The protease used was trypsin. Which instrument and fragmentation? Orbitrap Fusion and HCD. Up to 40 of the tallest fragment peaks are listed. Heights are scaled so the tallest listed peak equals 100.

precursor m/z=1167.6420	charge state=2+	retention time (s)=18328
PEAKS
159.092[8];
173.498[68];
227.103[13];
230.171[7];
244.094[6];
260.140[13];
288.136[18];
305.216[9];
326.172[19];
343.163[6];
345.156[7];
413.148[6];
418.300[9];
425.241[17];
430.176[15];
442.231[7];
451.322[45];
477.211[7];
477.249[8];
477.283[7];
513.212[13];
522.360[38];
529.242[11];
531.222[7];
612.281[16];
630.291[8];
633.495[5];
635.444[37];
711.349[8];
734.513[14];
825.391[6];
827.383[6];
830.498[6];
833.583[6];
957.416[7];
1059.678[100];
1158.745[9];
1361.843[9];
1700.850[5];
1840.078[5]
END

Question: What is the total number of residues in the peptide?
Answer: Length: 19 residues.

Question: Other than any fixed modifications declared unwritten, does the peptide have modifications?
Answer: Yes, it is modified: a TMTpro tag on K19.

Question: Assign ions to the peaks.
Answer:
  159.09 imm. W
  227.10 PE internal
  244.09 GAD internal
  260.14 a2
  288.14 b2
  305.22 tag ion
  326.17 VPE internal
  343.16 GADV internal
  345.16 b3
  425.24 VPEV internal
  430.18 WGAD internal
  451.32 y1
  513.21 b5-H2O
  522.36 y2
  531.22 b5
  612.28 b6-H2O
  630.29 b6
  635.44 y3
  711.35 b7-H2O
  734.51 y4
  825.39 b8-H2O
  833.58 y5
  957.42 b9-NH3
  1059.68 y7
  1158.75 y8

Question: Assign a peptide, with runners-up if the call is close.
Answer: TWGADVVNMTTVPEVVLAK(tmtpro) (0.99)

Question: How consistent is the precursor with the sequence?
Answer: Error in ppm: +2.9 (calculated m/z 1167.6386).

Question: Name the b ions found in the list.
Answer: b2, b3, b5 and b6.